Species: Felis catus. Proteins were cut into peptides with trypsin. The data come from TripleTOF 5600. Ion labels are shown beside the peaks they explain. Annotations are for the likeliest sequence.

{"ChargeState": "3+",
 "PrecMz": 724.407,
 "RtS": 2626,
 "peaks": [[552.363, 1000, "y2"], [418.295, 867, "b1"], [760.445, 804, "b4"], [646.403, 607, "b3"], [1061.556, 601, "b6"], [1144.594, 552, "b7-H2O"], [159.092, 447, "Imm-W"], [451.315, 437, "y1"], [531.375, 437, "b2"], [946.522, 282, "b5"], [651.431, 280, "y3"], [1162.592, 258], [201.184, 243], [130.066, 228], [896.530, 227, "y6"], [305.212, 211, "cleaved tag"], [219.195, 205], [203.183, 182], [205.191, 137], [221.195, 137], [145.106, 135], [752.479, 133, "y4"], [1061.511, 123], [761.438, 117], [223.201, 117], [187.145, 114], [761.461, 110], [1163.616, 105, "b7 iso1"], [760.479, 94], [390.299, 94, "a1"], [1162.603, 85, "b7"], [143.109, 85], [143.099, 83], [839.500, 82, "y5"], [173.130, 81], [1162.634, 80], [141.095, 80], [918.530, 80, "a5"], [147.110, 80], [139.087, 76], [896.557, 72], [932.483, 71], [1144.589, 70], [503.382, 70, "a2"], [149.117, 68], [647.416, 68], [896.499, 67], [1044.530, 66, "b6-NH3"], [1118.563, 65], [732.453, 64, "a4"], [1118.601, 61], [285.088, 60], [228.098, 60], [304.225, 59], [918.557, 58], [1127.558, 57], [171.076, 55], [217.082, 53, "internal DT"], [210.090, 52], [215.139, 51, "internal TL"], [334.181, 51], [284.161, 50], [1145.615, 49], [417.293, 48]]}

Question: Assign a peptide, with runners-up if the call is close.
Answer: [iTRAQ8plex]-LLDNWDTLGSTVTK[iTRAQ8plex] 0.99

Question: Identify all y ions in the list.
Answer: y1, y2, y3, y4, y5 and y6.